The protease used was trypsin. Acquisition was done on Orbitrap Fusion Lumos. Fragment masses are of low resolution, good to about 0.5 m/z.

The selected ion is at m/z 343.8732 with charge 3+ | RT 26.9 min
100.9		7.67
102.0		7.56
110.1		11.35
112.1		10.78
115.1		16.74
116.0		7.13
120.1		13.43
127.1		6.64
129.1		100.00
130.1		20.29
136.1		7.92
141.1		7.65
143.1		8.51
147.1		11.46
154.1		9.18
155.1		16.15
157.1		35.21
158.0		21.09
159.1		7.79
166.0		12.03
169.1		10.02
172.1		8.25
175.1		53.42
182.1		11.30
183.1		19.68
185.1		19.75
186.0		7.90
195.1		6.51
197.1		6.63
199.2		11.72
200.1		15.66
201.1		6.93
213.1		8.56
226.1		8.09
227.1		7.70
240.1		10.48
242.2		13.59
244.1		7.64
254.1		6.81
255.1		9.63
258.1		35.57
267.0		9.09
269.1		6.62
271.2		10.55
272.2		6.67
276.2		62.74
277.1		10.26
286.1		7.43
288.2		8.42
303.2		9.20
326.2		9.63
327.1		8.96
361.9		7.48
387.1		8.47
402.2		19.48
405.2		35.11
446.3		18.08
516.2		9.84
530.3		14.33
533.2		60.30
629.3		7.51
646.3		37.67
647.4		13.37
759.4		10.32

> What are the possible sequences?
AQALLKETR
Estimated confidence: secure, 99%
Runners-up: none close

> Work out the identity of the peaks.
157.1 (y1-H2O) | 172.1 (a2) | 175.1 (y1) | 182.1 (b2-H2O) | 183.1 (b2-NH3) | 200.1 (b2) | 240.1 (b5-H2O^2) | 258.1 (y2-H2O or y4-H2O^2) | 271.2 (b3) | 276.2 (y2) | 387.1 (y3-H2O) | 405.2 (y3) | 533.2 (y4) | 629.3 (y5-NH3) | 646.3 (y5) | 647.4 (y5 M+1) | 759.4 (y6)

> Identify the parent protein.
Uncharacterized protein YgaM (ygaM, P0ADQ9), residues 50 to 58.

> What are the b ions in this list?
b2 and b3.